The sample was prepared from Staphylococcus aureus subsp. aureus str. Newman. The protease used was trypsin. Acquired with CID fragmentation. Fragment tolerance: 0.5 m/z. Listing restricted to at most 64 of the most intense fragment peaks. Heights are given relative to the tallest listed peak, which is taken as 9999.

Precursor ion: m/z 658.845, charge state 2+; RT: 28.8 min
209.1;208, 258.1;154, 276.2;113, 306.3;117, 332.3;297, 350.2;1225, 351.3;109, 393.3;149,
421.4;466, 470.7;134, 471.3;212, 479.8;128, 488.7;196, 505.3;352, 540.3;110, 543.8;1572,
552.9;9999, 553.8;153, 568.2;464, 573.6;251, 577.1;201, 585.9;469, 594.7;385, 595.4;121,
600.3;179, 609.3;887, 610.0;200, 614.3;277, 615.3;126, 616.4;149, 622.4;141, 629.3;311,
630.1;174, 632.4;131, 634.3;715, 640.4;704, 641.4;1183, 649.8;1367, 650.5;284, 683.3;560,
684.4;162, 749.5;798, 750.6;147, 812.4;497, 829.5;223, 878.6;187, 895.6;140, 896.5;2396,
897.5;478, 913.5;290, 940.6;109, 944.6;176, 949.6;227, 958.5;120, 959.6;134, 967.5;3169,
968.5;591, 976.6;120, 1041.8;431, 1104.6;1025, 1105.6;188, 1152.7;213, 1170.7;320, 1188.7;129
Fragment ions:
- 505.3: y4
- 634.3: y5 +E
- 749.5: y6 +D
- 896.5: y7 +F
- 967.5: y8 +A
- 1104.6: y9 +H
- 552.9: y9^2+
- 609.3: y10^2+ +I
- 350.2: b3 +VIH
- 421.4: b4 +A
- 568.2: b5 +F
- 683.3: b6 +D
- 812.4: b7 +E
- 913.5: b8 +T
- 1041.8: b9 +K
- 1170.7: b10 +E
- 949.6: y8-H2O
- 543.8: y9-H2O^2+
- 332.3: b3-H2O
- 1152.7: b10-H2O
- 649.8: precursor-H2O^2+
- 351.3: b3 M+1
- 684.4: b6 M+1
- 750.6: y6 M+1
- 897.5: y7 M+1
- 968.5: y8 M+1
- 1105.6: y9 M+1
First choice: VIHAFDETKEK [near certain, 99%]
Modified residues: none
Chemical formula: C59H93N15O19
Calculated monoisotopic mass: 1315.6772 Da
Explained intensity: 78%
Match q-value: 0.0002
From protein: HTH-type transcriptional regulator MgrA (mgrA, P0C1S0)
Measured neutral mass: 1315.675 Da